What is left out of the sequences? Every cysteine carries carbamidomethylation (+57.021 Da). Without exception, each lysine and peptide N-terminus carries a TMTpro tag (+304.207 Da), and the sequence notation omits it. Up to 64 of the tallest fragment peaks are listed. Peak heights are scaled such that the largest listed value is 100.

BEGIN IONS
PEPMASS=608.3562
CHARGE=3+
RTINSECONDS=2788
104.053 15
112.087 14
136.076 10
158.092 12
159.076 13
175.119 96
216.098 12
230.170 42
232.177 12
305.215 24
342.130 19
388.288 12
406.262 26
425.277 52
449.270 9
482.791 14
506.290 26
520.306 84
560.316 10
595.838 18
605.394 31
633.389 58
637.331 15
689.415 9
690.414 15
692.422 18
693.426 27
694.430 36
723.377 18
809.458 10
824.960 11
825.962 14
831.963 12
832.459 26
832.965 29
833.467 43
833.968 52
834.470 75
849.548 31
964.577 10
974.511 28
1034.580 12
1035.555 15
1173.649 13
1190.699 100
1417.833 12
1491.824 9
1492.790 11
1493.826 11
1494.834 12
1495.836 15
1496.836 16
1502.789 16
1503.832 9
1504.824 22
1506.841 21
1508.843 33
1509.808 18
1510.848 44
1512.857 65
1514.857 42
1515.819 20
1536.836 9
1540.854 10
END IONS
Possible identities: {"TNLPEDLKER": "99%"}
Mods: only the fixed ones
Monoisotopic mass: 1822.0446 Da
Precursor mass error: +1.2 ppm
Matched intensity: 33%
Backbone bonds with an ion: 6 of 9
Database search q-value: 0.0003
Observed mass: 1822.047 Da
Fragment ions: {"175.119": "y1", "520.306": "b2", "633.389": "b3", "425.277": "y4++", "849.548": "y4", "605.394": "a3", "974.511": "b6", "406.262": "b1", "305.215": "whole tag", "342.130": "internal PED", "595.838": "y7++", "482.791": "y5++", "112.087": "immonium R-NH3", "1173.649": "y7-NH3", "158.092": "y1-NH3", "964.577": "y5"}
Probably mixed in: SGGMSNEMYNTVAR, 3+, precursor 607.63. Ions: b2 449.270, b3 506.290, y5 560.316, b4 637.331, y6 723.377

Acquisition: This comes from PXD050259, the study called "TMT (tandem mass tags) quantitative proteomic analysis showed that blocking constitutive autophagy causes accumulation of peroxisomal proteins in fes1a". The sample material stems from Arabidopsis thaliana. Experimental condition: material: seedlings; medium: MS solid medium. Enzyme: trypsin. Instrument: Q Exactive HF; fragmentation: HCD.